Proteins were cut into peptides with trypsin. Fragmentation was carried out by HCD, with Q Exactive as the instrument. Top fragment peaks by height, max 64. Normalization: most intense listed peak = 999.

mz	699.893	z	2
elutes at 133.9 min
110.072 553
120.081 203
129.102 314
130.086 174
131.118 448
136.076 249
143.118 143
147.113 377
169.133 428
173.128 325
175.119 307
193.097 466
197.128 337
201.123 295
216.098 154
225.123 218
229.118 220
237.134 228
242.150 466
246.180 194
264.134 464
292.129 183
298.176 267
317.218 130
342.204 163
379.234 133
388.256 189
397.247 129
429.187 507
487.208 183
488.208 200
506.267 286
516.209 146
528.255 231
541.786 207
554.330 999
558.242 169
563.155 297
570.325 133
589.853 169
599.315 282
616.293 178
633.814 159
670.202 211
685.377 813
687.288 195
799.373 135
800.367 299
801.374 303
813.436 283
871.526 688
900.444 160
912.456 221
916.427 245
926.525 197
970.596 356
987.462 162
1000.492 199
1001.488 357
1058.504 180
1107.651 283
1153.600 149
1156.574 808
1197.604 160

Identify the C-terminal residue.
The residue is lysine (K).

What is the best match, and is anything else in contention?
[Carbamidomethyl]-YAHVGDVIVAAVK [fairly high]

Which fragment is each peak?
y(11)++ (554.330), y(9)+ (871.526), imm. H (110.072), b(3)+ (429.187), internal-VAA (242.150), a(1)+ (193.097), a(2)+ (264.134), y(1)+ (147.113), y(10)+ (970.596), y(1)-H2O+ (129.102), b(9)++ (506.267), y(11)+ (1107.651), imm. Y (136.076), b(4)+ (528.255), b(8)+ (912.456), b(10)++ (541.786), y(2)+ (246.180), y(4)+ (388.256), b(2)+ (292.129), y(1)-NH3+ (130.086), y(12)++ (589.853), b(11)+ (1153.600), b(7)+ (799.373), y(3)+ (317.218)

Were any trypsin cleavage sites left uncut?
None were missed.

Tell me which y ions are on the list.
y1, y2, y3, y4, y9, y10, y11 and y12.

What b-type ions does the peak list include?
b2, b3, b4, b7, b8, b9, b10 and b11.